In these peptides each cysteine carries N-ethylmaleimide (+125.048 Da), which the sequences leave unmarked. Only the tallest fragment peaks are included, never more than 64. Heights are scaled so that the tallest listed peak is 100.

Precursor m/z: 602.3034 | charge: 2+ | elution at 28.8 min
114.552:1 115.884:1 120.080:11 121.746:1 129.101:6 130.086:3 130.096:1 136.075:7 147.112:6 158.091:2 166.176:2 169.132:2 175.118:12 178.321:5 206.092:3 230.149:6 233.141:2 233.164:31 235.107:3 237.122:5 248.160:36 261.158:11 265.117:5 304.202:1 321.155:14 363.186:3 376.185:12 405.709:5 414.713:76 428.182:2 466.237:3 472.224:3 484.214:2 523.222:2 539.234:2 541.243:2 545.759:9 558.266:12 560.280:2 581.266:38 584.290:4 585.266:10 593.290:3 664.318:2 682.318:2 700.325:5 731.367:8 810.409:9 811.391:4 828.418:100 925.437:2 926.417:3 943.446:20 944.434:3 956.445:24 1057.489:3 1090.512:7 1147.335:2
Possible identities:
1) IFDPPRDDTK - almost certain, 99%
Elemental formula: C53H82N14O18
Theoretical neutral mass: 1202.5932 Da
Share of listed intensity explained: 79%
Cleavages seen: 7 of 9
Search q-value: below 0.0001
Order not shown by the fragments: P5-D7
Peaks accounted for:
  147.112 y1
  248.160 y2
  363.186 y3
  731.367 y6
  828.418 y7
  414.713 y7 2+
  943.446 y8
  472.224 y8 2+
  1090.512 y9
  545.759 y9 2+
  261.158 b2
  376.185 b3
  956.445 b8
  1057.489 b9
  129.101 y1-H2O
  130.086 y1-NH3
  230.149 y2-H2O
  810.409 y7-H2O
  811.391 y7-NH3
  405.709 y7-H2O 2+
  925.437 y8-H2O
  926.417 y8-NH3
  233.164 a2
  593.290 parent-H2O 2+
  466.237 internal-DPPR
  484.214 internal-PRDD
  581.266 internal-PPRDD
  682.318 internal-PPRDDT
  120.080 immonium F

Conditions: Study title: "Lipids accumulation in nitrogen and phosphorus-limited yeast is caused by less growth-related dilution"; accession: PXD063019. Species in the dataset: Yarrowia lipolytica and Rhodotorula toruloides. The proteins were cleaved with trypsin. Fragmentation type: HCD.